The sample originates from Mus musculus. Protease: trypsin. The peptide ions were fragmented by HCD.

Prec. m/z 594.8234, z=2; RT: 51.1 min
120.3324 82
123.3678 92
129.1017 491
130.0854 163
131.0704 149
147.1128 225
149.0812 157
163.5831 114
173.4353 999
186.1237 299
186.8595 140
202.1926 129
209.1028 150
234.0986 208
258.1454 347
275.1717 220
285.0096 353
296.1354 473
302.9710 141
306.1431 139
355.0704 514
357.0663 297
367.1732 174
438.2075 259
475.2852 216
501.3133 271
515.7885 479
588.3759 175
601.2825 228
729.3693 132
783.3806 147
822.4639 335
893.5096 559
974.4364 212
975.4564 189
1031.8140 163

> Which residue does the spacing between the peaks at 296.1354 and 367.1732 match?
Gap of 71.0378 observed, consistent with residue mass 71.0371 for alanine (A).

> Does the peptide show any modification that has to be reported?
None to report.

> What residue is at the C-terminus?
Lysine, K.

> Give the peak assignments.
y1-H2O: 129.1017
y1-NH3: 130.0854
y1: 147.1128
int. HA: 209.1028
y2-NH3: 258.1454
y2: 275.1717
b3: 296.1354
int. AAY: 306.1431
b4: 367.1732
b5: 438.2075
y4: 475.2852
y9++: 515.7885
y5: 588.3759
b8-H2O: 783.3806
y7: 822.4639
y8: 893.5096

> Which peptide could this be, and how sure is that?
GTHAAYLSLQK (0.99)

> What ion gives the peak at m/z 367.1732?
Ion b4 is the peak at m/z 367.1732: the first 4 residues (GTHA), charge 1+.